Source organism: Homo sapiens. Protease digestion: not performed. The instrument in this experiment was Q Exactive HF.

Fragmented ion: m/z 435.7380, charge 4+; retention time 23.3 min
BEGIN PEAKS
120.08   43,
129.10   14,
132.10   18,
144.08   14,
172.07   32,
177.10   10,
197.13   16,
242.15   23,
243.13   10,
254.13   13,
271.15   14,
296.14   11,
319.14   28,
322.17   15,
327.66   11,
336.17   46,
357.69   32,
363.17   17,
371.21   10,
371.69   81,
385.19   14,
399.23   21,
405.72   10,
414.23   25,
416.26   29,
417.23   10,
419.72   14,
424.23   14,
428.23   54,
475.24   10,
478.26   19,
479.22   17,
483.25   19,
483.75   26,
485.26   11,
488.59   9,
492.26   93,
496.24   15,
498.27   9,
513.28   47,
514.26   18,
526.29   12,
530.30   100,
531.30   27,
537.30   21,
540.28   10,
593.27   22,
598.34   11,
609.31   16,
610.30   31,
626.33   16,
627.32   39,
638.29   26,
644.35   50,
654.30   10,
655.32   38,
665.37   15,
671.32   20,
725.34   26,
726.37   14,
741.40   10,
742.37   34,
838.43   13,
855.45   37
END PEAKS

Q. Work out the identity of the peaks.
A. 132.10 = y1 +I, 416.26 = y3 +RQ, 530.30 = y4 +N, 644.35 = y5 +N, 172.07 = b2 +NG, 319.14 = b3 +F, 671.32 = b6 +KSH, 336.17 = b6(2+), 742.37 = b7 +A, 371.69 = b7(2+), 855.45 = b8 +L, 428.23 = b8(2+), 492.26 = b9(2+) +Q, 242.15 = y2-18, 243.13 = y2-17, 513.28 = y4-17, 627.32 = y5-17, 654.30 = b6-17, 327.66 = b6-17(2+), 725.34 = b7-17, 363.17 = b7-17(2+), 483.25 = b9-18(2+), 483.75 = b9-17(2+), 540.28 = b10-17(2+), 144.08 = a2, 271.15 = int. NR, 296.14 = int. SHA, 385.19 = int. NNR, 424.23 = int. KSHA, 120.08 = immonium F

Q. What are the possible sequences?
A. NGFKSHALQLNNRQI (prob. 99%)

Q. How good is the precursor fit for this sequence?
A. Computed m/z 435.7380, giving +0.1 ppm error.

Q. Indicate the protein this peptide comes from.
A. Complement C4-A (C4A, P0C0L4), residues 1337 to 1351; the same sequence is also encoded elsewhere (other genes: 1).

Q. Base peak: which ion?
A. m/z 530.30 = y4; the last 4 residues (NRQI), charge 1+.